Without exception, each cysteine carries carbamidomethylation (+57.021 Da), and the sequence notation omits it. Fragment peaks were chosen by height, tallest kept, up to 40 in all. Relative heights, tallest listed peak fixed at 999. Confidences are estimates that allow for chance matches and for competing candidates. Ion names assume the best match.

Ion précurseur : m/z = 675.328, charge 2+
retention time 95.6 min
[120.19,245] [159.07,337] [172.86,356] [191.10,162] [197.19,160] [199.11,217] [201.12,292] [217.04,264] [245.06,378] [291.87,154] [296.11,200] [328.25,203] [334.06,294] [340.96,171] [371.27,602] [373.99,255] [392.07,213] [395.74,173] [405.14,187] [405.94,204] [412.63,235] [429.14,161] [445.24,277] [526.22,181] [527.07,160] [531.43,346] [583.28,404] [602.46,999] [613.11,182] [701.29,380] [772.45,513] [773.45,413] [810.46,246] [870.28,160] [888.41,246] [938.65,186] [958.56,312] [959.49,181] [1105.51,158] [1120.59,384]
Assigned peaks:
mz,ion
531.43,y4
602.46,y5 +A
701.29,y6 +V
772.45,y7 +A
958.56,y9 +AD
1105.51,y10 +F
245.06,b2 +ED
392.07,b3 +F
328.25,y3-NH3
373.99,b3-H2O
445.24,b4-H2O
217.04,a2
120.19,imm. F
159.07,imm. W
959.49,y9 isotope
Possible identities:
  EDFADAVAWVAR (prob. 99%)
Modified residues: none; Formula: C61H88N16O19; Share of listed intensity explained: 45%; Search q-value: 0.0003; From protein: Beta sliding clamp (dnaN, A0QND6); Position in protein: 18-29; Organism: Mycolicibacterium smegmatis; Observed mass: 1348.641 Da

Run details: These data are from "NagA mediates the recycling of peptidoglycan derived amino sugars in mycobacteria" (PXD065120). Sample from Mycolicibacterium smegmatis. Sample details: material: whole cells; medium: Middlebrook 7H9; time: mid-exponential phase (OD600 0.8); genotype: nagA deletion mutant. Proteolysis: trypsin. The mass spectrometer was Orbitrap Fusion. Expect fragment mass errors of up to 0.5 m/z.